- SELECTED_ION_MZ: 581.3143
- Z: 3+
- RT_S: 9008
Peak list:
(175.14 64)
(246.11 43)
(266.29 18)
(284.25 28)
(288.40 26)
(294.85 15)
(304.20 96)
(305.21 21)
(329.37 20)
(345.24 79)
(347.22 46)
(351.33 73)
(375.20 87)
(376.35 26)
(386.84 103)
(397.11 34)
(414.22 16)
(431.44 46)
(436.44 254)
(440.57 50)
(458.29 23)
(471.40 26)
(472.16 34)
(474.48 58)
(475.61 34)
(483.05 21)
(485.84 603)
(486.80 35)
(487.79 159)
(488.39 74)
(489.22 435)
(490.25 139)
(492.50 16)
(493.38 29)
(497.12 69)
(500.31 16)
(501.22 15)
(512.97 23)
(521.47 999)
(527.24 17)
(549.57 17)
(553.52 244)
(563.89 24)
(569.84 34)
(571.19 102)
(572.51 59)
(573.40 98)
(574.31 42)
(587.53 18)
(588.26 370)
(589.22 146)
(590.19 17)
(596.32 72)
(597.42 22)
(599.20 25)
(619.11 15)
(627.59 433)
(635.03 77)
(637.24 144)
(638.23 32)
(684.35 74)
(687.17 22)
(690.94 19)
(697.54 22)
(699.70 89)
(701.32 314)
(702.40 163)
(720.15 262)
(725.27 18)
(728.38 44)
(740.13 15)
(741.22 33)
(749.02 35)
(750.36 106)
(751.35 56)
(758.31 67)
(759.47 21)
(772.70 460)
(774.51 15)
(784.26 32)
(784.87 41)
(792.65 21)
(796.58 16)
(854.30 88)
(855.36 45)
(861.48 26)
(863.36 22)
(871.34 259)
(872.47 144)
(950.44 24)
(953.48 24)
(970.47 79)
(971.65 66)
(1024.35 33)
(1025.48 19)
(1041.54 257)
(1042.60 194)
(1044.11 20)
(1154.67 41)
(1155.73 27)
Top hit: MNVLNDALVAIVNAER - 99%
Mods: none | Chemical formula: C74H128N22O24S | Error: +1.0 ppm | Share of listed intensity explained: 69% | From protein: 40S ribosomal protein S15a (PAPYR_7489, A0ABQ8UJZ8) | Protein's organism: Paratrimastix pyriformis | Observed mass: 1740.921 Da | Residues the ladder does not order: M1-N2, N5-D6, L8-V9
Annotation:
m/z 175.14: y1
m/z 246.11: b2
m/z 304.20: y2
m/z 345.24: b3
m/z 375.20: y3
m/z 376.35: y3 iso1
m/z 386.84: y7++
m/z 436.44: y8++ or b8++
m/z 458.29: b4
m/z 485.84: b9++
m/z 489.22: y4
m/z 490.25: y4 iso1
m/z 521.47: b10++
m/z 571.19: y5-NH3
m/z 588.26: y5
m/z 589.22: y5 iso1
m/z 627.59: b12++
m/z 687.17: b6
m/z 699.70: y13++
m/z 701.32: y6
m/z 702.40: y6 iso1
m/z 720.15: b14++
m/z 749.02: y14++
m/z 758.31: b7
m/z 759.47: b7 iso1
m/z 772.70: y7
m/z 854.30: b8-NH3 or y8-NH3
m/z 871.34: b8 or y8
m/z 970.47: b9
m/z 1041.54: b10
m/z 1042.60: b10 iso1
m/z 1154.67: b11
m/z 1155.73: b11 iso1

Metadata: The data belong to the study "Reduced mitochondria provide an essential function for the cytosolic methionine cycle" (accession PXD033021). In terms of species, the sample is from Paratrimastix pyriformis. Digested with trypsin. The peptide ions were fragmented by CID; the mass spectrometer was Orbitrap Fusion. Expect fragment mass errors of up to 0.5 m/z.